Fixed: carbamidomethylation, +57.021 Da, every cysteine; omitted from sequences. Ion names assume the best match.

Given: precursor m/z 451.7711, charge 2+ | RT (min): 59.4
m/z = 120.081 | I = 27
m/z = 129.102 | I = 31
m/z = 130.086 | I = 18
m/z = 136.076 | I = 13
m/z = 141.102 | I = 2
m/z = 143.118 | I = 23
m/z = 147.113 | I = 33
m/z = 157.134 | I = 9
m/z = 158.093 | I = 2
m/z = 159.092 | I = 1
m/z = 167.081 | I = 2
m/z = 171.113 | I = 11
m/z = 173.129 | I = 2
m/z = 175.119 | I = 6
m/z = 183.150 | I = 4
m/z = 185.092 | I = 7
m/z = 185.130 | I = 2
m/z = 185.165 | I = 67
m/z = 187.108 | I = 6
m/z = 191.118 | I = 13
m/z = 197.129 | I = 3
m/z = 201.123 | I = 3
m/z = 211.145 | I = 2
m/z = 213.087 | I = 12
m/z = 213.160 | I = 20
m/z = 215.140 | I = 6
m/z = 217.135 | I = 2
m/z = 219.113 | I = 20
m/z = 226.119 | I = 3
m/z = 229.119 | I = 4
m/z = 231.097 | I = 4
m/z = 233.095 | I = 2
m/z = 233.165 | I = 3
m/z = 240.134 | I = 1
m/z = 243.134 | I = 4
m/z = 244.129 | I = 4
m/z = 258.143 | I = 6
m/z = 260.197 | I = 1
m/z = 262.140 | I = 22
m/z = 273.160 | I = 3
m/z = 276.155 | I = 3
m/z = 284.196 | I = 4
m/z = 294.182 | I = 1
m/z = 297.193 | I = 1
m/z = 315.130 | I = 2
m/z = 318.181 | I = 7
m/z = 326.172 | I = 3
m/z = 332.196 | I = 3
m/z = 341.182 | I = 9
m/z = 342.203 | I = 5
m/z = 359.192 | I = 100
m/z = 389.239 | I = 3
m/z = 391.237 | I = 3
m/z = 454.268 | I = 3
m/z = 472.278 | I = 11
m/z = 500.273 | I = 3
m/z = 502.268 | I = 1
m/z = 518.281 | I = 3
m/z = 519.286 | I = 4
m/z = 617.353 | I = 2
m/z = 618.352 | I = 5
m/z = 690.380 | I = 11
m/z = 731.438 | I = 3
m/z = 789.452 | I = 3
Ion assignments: 147.113 y1 +K | 262.140 y2 +D | 359.192 y3 +P | 472.278 y4 +L | 690.380 y6 +AF | 789.452 y7 +V | 213.160 b2 +IV | 284.196 b3 +A | 129.102 y1-H2O | 130.086 y1-NH3 | 244.129 y2-H2O | 341.182 y3-H2O | 454.268 y4-H2O | 185.165 a2 | 143.118 VA-CO internal | 171.113 VA internal | 183.150 LP-CO internal | 185.092 PD-CO internal | 191.118 AF-CO internal | 211.145 LP internal | 213.087 PD internal | 219.113 AF internal | 318.181 VAF internal | 326.172 LPD internal | 332.196 AFL internal | 120.081 imm(F)
Ranking:
1) IVAFLPDK, probability 0.99
Chemical formula: C44H71N9O11
Backbone bonds with an ion: 7 of 7
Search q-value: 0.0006
Protein's organism: Treponema denticola
Precursor neutral mass: 901.528 Da
Stretches of unproven order: none

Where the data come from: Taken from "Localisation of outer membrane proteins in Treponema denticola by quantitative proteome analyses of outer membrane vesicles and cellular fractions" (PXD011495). Origin (species): Treponema denticola ATCC 35405. Recorded for this sample: strain: ATCC 35405. Protein digestion was performed with trypsin. Instrument: Q Exactive.